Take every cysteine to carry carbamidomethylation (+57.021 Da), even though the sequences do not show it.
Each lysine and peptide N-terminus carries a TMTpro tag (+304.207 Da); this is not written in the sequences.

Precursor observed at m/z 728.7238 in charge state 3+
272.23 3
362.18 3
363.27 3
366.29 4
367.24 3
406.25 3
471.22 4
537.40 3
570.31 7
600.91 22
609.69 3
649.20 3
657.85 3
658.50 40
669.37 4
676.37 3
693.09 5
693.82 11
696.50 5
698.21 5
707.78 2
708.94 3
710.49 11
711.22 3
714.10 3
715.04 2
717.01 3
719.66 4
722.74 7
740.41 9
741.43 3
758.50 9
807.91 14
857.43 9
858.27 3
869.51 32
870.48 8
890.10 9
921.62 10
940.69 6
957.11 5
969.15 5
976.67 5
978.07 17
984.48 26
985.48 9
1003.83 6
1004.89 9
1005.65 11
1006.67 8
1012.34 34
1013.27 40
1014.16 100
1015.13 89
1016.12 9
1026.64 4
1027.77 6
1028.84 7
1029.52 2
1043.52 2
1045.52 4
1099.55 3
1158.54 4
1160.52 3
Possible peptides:
#1 TSCKDDEAVVQAPR 99%
Formula: C79[13C]14H156N22[15N]4O31S | Theoretical neutral mass: 2183.1502 Da | Mass error: -0.3 ppm | Matched intensity: 34% | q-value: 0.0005 | Precursor neutral mass: 2183.150 Da | Order not shown by the fragments: S2-K4
Peaks accounted for: 272.23 y2, 406.25 b1, 471.22 y4, 570.31 y5, 600.91 b5^2, 658.50 b6^2, 669.37 y6, 740.41 y7, 741.43 y7 M+1, 758.50 b8^2, 807.91 b9^2, 857.43 b10^2, 869.51 y8, 870.48 y8 M+1, 890.10 y13^2, 921.62 b11^2, 957.11 b12^2, 984.48 y9, 985.48 y9 M+1, 1005.65 b13^2, 1099.55 y10

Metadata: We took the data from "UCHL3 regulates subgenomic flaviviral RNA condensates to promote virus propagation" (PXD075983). Sample origin: Homo sapiens. The sample: strain: HEK293; material: streptavidin pulldown of cell lysate; extract: biotinylated proteins (BASU proximity labelling, streptavidin enrichment); mixed conditions: ZIKV sfRNA-BoxB or control RNA motif, Zika virus or mock infection. The digest was prepared with trypsin. Instrument and fragmentation method: Q Exactive HF, CID. Low-resolution MS/MS; allow 0.5 m/z on fragment masses.